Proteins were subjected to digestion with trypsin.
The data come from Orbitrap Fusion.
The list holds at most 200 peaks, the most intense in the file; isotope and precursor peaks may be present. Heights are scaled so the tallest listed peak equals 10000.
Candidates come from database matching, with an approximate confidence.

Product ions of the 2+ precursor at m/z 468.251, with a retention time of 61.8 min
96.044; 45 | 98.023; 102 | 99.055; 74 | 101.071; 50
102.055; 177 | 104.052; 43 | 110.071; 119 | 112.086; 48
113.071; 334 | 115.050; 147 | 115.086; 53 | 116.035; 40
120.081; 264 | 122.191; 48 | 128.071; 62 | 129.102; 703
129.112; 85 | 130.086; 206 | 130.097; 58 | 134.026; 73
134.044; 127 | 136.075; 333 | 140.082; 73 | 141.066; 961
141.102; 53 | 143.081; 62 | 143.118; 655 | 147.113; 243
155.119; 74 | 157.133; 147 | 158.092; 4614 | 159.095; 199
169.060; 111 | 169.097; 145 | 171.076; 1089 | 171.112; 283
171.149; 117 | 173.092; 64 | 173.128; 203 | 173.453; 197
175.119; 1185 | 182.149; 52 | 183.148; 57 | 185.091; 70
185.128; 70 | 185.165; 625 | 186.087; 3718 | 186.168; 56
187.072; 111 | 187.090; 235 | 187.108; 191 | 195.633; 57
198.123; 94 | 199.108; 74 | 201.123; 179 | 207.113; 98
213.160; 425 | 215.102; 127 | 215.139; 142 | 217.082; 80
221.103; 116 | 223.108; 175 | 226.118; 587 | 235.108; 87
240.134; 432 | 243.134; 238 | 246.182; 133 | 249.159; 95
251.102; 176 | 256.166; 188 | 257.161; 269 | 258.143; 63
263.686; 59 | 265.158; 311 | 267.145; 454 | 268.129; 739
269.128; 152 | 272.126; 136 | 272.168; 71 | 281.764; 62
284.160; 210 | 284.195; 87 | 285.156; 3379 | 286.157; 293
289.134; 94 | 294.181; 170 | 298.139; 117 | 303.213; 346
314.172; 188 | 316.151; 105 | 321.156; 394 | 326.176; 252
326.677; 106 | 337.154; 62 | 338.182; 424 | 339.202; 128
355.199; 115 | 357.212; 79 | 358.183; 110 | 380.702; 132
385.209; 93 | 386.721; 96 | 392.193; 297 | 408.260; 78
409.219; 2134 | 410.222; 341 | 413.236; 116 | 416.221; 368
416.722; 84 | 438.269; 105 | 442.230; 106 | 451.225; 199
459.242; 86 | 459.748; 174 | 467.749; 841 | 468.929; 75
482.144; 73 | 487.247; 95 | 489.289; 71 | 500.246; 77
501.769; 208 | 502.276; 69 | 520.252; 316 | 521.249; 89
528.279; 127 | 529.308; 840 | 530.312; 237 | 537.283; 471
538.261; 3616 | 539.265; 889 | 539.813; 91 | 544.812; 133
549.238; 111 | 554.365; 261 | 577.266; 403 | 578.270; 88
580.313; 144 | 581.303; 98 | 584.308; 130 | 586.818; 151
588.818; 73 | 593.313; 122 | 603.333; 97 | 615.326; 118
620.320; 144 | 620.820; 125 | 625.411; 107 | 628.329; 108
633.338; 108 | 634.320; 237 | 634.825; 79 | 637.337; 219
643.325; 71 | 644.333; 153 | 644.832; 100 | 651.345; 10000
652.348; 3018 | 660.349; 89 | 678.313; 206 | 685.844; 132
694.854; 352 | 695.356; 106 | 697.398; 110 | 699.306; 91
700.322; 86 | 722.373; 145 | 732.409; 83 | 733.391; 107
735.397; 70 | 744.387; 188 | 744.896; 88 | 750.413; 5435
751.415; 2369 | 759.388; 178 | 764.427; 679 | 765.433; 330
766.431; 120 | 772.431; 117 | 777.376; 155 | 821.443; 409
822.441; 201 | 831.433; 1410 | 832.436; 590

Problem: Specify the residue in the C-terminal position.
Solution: Residue: arginine (R).

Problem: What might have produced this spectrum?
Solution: NAVLEAYR - almost certain

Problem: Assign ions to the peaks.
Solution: 175.119: y(1), 338.182: y(2), 409.219: y(3), 538.261: y(4), 651.345: y(5), 326.176: y(5)++, 750.413: y(6), 821.443: y(7), 186.087: b(2), 285.156: b(3), 321.156: y(2)-NH3, 392.193: y(3)-NH3, 520.252: y(4)-H2O, 633.338: y(5)-H2O, 634.320: y(5)-NH3, 732.409: y(6)-H2O, 733.391: y(6)-NH3, 169.060: b(2)-NH3, 267.145: b(3)-H2O, 268.129: b(3)-NH3, 580.313: b(6)-H2O, 158.092: a(2), 257.161: a(3), 459.242: prec-H2O++, 143.118: internal-AV-CO, 171.112: internal-AV, 185.165: internal-VL-CO, 207.113: internal-AY-CO, 213.160: internal-VL, 215.139: internal-LE-CO, 235.108: internal-AY, 243.134: internal-LE, 284.195: internal-AVL, 314.172: internal-LEA, 413.236: internal-AVLE, 102.055: E immonium, 112.086: R-NH3 immonium, 129.112: R immonium, 136.075: Y immonium, 159.095: a(2) M+1, 186.168: internal-VL-CO M+1, 187.090: b(2) M+1, 286.157: b(3) M+1, 326.677: y(5)++ M+1, 410.222: y(3) M+1, 539.265: y(4) M+1, 652.348: y(5) M+1, 751.415: y(6) M+1, 822.441: y(7) M+1
Another precursor seems to contribute: VDGLVDTVATEKDPEKR, 4+, precursor 468.75. Ions: 215.102: b(2), 272.126: b(3), 303.213: y(2), 385.209: b(4), 529.308: y(4), 644.333: y(5), 772.431: y(6)